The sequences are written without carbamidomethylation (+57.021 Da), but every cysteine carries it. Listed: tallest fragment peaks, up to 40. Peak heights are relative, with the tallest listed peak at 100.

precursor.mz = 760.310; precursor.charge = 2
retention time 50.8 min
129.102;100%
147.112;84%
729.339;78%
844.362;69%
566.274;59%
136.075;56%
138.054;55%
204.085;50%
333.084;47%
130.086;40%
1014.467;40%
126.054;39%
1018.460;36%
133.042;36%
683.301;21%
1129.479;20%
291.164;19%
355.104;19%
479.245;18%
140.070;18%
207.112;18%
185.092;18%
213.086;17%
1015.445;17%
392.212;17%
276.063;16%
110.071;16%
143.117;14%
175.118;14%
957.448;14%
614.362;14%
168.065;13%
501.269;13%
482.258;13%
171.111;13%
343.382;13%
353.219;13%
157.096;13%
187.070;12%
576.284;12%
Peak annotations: 129.10 [y1-18], 147.11 [y1], 729.34 [y7], 844.36 [y8], 566.27 [y6], 136.08 [immonium Y], 333.08 [int. CDG], 130.09 [y1-17], 1014.47 [y10], 133.04 [immonium C(cam)], 291.16 [y3], 479.25 [y5], 213.09 [b2-18], 392.21 [y4], 276.06 [int. CD], 143.12 [int. GL-28], 957.45 [y9], 171.11 [int. GL]
Candidates, best first:
* ETCDGLDYSSTGSK (prob. 99%)
Chemical formula: C60H94N16O28S; Calculated mass: 1518.6144 Da; Backbone bonds with an ion: 9 of 13; Source protein: Uncharacterized protein (MEDL_25531, A0A8S3S3Y8); Location: 84-97

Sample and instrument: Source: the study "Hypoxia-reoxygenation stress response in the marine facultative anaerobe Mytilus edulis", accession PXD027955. The analysed material came from Mytilus edulis. Recorded for this sample: material: digestive gland mitochondria; extract: phosphoprotein enrichment; treatment: normoxic control. Proteins were digested with trypsin. Instrument of acquisition: Q Exactive.